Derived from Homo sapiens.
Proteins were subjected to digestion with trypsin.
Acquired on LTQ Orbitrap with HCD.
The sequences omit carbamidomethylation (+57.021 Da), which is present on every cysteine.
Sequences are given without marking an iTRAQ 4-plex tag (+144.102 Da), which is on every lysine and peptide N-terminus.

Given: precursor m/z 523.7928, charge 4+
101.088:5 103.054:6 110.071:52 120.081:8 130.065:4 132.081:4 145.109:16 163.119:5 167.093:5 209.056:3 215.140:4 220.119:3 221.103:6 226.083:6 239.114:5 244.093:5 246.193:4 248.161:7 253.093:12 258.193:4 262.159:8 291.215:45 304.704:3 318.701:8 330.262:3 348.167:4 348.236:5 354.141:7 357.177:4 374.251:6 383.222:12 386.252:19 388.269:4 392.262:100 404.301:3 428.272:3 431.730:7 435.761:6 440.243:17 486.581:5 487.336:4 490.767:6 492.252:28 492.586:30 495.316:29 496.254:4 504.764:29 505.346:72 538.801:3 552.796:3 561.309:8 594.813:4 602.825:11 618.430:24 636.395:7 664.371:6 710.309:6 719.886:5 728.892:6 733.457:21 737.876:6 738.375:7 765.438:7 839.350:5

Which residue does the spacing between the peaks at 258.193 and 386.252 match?
Difference 128.059, in line with glutamine (Q) (residue mass 128.059).

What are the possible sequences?
LQHLENELTHDIITK, probability 0.99

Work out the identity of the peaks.
m/z 110.071: immonium H
m/z 145.109: intact tag
m/z 215.140: LT internal
m/z 221.103: TH-H2O internal
m/z 226.083: EN-H2O internal
m/z 239.114: TH internal
m/z 244.093: EN internal
m/z 253.093: HD internal
m/z 258.193: b1
m/z 262.159: b3++
m/z 291.215: y1
m/z 318.701: b4++
m/z 354.141: THD internal
m/z 357.177: LEN internal
m/z 374.251: y2-H2O
m/z 383.222: b5++
m/z 386.252: b2
m/z 392.262: y2
m/z 431.730: b6-NH3++
m/z 435.761: y6++
m/z 440.243: b6++
m/z 487.336: y3-H2O
m/z 492.252: b11+++
m/z 492.586: b11+++ iso1
m/z 495.316: a3
m/z 496.254: b7-NH3++
m/z 504.764: b7++
m/z 505.346: y3
m/z 552.796: b8-NH3++
m/z 561.309: b8++
m/z 602.825: b9-H2O++
m/z 618.430: y4
m/z 636.395: b4
m/z 664.371: y10++
m/z 719.886: y11-H2O++
m/z 728.892: y11++
m/z 733.457: y5
m/z 737.876: b11++
m/z 738.375: b11++ iso1
m/z 765.438: b5

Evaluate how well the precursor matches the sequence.
-7.0 ppm, based on a calculated m/z of 523.7965.

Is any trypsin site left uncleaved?
No, none.

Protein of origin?
Alpha-1-antitrypsin (SERPINA1, P01009), residues 284 to 298.